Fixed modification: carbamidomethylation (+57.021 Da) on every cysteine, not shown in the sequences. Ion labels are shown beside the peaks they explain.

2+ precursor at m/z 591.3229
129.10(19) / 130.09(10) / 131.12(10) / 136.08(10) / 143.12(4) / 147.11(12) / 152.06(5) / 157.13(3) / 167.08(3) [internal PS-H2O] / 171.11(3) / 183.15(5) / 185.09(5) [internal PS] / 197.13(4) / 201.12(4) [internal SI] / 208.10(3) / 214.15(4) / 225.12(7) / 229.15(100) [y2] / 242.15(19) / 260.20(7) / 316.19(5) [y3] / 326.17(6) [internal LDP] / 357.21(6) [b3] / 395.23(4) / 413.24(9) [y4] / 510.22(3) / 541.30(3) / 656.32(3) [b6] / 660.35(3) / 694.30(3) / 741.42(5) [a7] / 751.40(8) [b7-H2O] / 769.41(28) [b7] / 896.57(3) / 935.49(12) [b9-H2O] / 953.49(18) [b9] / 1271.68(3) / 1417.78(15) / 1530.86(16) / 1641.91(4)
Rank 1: KLDPDSIPSPI, probability 99%
Chemical formula: C53H88N12O18
Calculated monoisotopic mass: 1180.6340 Da
Error: -2.3 ppm
Explained intensity: 54%
Source protein: SEC24 homolog D, COPII coat complex component (Sec24d, Q6NXL1)
Residues: 258-268
Species: Mus musculus
Precursor neutral mass: 1180.631 Da

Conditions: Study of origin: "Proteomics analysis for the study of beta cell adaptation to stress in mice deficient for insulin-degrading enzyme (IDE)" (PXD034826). Sample origin: Mus musculus. The study asks how deficiency of insulin-degrading enzyme (IDE) affects protein homeostasis and the unfolded protein response in pancreatic beta cells. Islets from three IDE knockout and three wild-type non-obese diabetic (NOD) mice were compared by label-free proteomics, each sample injected three times. Sample conditions: strain: NOD; material: pancreatic islets. enzyme=trypsin. Note that the instrument was timsTOF. Fragment peaks have been charge-reduced to 1+ wherever their charge could be determined.